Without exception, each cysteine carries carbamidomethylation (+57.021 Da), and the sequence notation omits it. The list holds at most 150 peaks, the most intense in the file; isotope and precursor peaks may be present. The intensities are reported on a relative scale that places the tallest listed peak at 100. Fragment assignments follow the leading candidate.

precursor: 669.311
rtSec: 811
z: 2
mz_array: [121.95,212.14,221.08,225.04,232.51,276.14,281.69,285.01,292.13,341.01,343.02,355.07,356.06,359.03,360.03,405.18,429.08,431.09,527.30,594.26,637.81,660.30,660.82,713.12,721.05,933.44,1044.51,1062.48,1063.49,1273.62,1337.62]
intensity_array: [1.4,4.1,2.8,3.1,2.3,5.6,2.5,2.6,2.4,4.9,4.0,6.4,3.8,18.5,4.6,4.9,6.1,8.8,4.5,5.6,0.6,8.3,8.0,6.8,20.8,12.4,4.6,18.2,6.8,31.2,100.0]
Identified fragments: y8 at 933.44; y9 +E at 1062.48; b2 +M(+15.99)K at 276.14; b3 +E at 405.18; b2-CH4SO at 212.14; precursor-H2O++ at 660.30; y9 isotope at 1063.49
Candidates, best first:
- M(+15.99)KEYQDAHTAK, probable
Calculated monoisotopic mass: 1336.6082 Da
Matched intensity: 19%
Backbone bonds with an ion: 2 of 10
Protein: E3 ubiquitin-protein ligase Bre1 (Bre1, Q9VRP9)
Species: Drosophila melanogaster

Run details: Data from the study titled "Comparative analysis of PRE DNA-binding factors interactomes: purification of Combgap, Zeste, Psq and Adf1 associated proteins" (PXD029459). The sample comes from Drosophila melanogaster. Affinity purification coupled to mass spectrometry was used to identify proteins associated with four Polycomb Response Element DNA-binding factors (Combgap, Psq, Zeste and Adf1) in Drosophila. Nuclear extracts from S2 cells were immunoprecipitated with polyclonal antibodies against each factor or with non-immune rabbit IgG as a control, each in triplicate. Sample conditions: strain: S2 cells; material: nuclear extract; extract: immunoprecipitation eluate. For digestion, trypsin was used. The spectra were recorded on Orbitrap Fusion Lumos.